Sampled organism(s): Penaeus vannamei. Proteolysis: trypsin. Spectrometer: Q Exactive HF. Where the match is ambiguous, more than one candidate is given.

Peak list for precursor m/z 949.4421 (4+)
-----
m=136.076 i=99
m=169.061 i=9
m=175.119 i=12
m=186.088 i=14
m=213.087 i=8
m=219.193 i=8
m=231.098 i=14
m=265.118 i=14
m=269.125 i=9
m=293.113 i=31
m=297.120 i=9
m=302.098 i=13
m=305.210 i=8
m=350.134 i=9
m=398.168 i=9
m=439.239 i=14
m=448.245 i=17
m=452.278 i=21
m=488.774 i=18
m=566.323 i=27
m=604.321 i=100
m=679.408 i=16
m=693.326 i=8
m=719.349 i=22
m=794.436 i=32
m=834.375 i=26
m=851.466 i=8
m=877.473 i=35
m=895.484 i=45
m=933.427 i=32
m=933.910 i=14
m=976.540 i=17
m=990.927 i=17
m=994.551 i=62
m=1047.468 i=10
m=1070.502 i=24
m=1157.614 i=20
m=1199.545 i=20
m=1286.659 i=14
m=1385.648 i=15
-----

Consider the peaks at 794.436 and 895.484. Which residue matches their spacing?
A difference of 101.048 is observed; it matches threonine (T), residue mass 101.048.

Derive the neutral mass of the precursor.
Neutral mass: 3793.739 Da; formula: (m/z − 1.00728) × 4.

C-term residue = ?
Arginine (R).

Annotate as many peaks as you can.
y1 +R (175.119), y6 (604.321), y7 +D (719.349), y8 +D (834.375), y10 +HV (1070.502), y11 +E (1199.545), y13 +SV (1385.648), y13^2+ (693.326), y18^2+ (990.927), y19^2+ +I (1047.468), b1 +(itraq8)-F (452.278), b2 +N (566.323), b3 +L (679.408), b4 +D (794.436), b5 +T (895.484), b6 +V (994.551), b7 +Y (1157.614), b8 +E (1286.659), b5-H2O (877.473), b6-H2O (976.540), int(GQ) (186.088), int(TE-H2O) (213.087), int(TE) (231.098), int(YE-CO) (265.118), int(YE) (293.113), int(DGE) (302.098), int(YEG) (350.134), imm Y (136.076)

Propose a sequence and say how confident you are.
(itraq8)-FNLDTVYEGQTEIDGEMYSVEHVDDGPGAFR, 99%

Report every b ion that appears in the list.
b1, b2, b3, b4, b5, b6, b7 and b8.